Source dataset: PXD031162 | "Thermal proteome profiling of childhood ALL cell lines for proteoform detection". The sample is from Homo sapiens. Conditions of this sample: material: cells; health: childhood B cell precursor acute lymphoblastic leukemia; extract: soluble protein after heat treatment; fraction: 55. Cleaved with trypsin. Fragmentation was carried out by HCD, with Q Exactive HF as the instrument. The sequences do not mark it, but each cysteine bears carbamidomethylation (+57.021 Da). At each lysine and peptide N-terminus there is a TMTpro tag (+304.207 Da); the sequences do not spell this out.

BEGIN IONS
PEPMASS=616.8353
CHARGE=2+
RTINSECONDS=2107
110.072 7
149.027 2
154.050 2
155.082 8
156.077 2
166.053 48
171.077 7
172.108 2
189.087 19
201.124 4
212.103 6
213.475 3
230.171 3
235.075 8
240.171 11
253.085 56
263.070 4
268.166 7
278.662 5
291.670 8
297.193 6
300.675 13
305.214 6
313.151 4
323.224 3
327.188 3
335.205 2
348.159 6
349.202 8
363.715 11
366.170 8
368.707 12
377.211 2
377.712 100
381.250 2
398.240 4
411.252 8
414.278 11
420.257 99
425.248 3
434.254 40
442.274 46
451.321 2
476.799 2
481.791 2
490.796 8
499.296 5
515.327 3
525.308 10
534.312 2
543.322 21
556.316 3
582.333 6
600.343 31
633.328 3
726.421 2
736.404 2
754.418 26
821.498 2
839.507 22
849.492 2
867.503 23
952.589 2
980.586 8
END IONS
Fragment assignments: 166.053: y1 +M(+15.99) | 253.085: y2 +S | 366.170: y3 +L | 633.328: y6 +PGL | 442.274: b1 +H | 543.322: b2 +T | 600.343: b3 +G | 349.202: b4++ +P | 754.418: b5 +G | 377.712: b5++ | 867.503: b6 +L | 434.254: b6++ | 980.586: b7 +L | 490.796: b7++ | 534.312: b8++ +S | 189.087: y2-CH4SO | 235.075: y2-H2O | 348.159: y3-H2O | 525.308: b2-H2O | 582.333: b3-H2O | 736.404: b5-H2O | 368.707: b5-H2O++ | 849.492: b6-H2O | 425.248: b6-H2O++ | 481.791: b7-H2O++ | 414.278: a1 | 515.327: a2 | 726.421: a5 | 839.507: a6 | 952.589: a7 | 155.082: GP internal | 201.124: LS internal | 212.103: GPG internal | 268.166: PGL internal | 313.151: TGPG internal | 381.250: PGLL internal | 110.072: imm H | 305.214: tag ion
Candidate: HTGPGLLSM(+15.99)
Match confidence: 50%
Alternatives: HTGPGILSM(+15.99) (50%)
Neutral mass: 1231.656 Da